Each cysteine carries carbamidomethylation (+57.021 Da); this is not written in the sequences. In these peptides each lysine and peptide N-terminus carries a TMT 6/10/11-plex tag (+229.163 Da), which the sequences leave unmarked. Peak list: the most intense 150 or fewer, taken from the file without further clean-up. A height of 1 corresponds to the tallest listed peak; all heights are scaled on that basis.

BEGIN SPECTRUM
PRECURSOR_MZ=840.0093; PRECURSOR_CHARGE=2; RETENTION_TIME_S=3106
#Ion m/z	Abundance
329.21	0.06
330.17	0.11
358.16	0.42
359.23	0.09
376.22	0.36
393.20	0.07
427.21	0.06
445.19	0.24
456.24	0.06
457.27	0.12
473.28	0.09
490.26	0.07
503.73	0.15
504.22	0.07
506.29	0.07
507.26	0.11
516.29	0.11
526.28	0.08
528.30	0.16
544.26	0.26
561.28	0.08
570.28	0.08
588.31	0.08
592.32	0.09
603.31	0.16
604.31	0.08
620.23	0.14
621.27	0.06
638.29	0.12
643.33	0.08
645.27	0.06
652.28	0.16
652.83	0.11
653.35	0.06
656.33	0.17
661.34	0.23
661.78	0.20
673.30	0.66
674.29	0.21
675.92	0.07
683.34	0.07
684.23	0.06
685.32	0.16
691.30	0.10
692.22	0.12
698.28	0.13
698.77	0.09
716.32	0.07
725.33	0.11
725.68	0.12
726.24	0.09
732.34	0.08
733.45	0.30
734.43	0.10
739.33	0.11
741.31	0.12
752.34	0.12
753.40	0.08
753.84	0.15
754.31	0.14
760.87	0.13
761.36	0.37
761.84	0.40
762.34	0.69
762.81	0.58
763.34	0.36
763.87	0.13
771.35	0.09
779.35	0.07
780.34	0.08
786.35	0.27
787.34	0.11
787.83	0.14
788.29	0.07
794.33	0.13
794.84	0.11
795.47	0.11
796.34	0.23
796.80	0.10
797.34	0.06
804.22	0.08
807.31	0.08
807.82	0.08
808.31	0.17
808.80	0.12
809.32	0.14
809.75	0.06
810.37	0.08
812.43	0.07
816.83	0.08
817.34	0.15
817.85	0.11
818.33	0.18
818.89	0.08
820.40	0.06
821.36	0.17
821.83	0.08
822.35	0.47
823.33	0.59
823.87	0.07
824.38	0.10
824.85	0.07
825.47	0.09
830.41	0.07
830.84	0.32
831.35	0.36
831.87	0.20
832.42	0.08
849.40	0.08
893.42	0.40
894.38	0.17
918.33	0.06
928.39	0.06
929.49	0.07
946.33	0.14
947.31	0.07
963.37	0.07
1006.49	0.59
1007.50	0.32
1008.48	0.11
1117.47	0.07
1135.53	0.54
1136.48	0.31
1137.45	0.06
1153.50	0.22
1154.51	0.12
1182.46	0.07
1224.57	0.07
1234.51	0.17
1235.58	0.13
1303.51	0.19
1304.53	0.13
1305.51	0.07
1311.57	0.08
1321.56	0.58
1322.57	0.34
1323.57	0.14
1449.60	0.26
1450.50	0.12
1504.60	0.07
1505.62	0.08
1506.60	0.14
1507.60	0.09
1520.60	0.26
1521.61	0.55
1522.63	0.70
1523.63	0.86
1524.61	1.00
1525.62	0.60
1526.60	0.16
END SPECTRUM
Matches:
* QSVELCKK (confidence 99%)
Modified residues: only the fixed ones | Molecular formula: C65[13C]12H134N15[15N]3O20S | Share of listed intensity explained: 29% | Bonds covered: 7 of 7 | Stretches of unproven order: none
Ions assigned:
m/z 376.22: y1
m/z 733.45: y2
m/z 893.42: y3
m/z 1006.49: y4
m/z 503.73: y4²⁺
m/z 1135.53: y5
m/z 1321.56: y7
m/z 661.34: y7²⁺
m/z 358.16: b1
m/z 445.19: b2
m/z 544.26: b3
m/z 673.30: b4
m/z 786.35: b5
m/z 946.33: b6
m/z 716.32: y2-NH3
m/z 427.21: b2-H2O
m/z 526.28: b3-H2O
m/z 928.39: b6-H2O
m/z 929.49: b6-NH3
m/z 330.17: a1
m/z 516.29: a3
m/z 645.27: a4
m/z 830.84: parent-H2O²⁺
m/z 359.23: b1 M+1
m/z 674.29: b4 M+1
m/z 734.43: y2 M+1
m/z 787.34: b5 M+1
m/z 894.38: y3 M+1
m/z 947.31: b6 M+1
m/z 1007.50: y4 M+1
m/z 1136.48: y5 M+1
m/z 1322.57: y7 M+1

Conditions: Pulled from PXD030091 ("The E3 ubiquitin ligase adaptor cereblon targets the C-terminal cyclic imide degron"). Species in the dataset: Homo sapiens and Bos taurus. The sample: strain: MM.1S; material: cultured cells; extract: tryptic peptides, high-pH reversed-phase fraction; fraction: 14. The protease used was trypsin. Instrument: Orbitrap Fusion Lumos, CID. The fragment scans are low resolution (about ±0.5 m/z).